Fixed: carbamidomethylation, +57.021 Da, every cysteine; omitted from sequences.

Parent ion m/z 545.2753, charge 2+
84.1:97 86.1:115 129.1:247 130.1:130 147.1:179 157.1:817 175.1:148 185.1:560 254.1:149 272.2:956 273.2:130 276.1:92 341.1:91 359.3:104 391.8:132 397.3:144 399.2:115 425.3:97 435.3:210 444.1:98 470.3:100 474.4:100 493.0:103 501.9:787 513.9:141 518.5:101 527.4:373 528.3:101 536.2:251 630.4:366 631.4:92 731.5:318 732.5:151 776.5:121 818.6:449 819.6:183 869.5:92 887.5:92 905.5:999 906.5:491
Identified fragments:
- y1, 147.1
- y2, 276.1
- y6, 630.4
- y7, 731.5
- y8, 818.6
- y9, 905.5
- y10^2, 501.9
- b2, 185.1
- b3, 272.2
- b4, 359.3
- y1-18, 129.1
- y9-18, 887.5
- y10-18^2, 493.0
- b3-18, 254.1
- b4-18, 341.1
- a2, 157.1
- prec-18^2, 536.2
- immonium L/I, 86.1
- y6 13C, 631.4
- y7 13C, 732.5
- y8 13C, 819.6
- y9 13C, 906.5
Best candidate: SPSSTSPGLEK (confidence 0.99)
Elemental formula: C45H76N12O19 | Mass error: +1.0 ppm | Explained intensity: 76% | Cleavages seen: 7 of 10 | Species: Toxoplasma gondii | Measured neutral mass: 1088.536 Da

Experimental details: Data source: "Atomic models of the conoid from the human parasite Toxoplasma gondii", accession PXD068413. Taxon: Toxoplasma gondii. Proteolysis: trypsin. The instrument used was Orbitrap Eclipse. The fragment scans are low resolution (about ±0.5 m/z).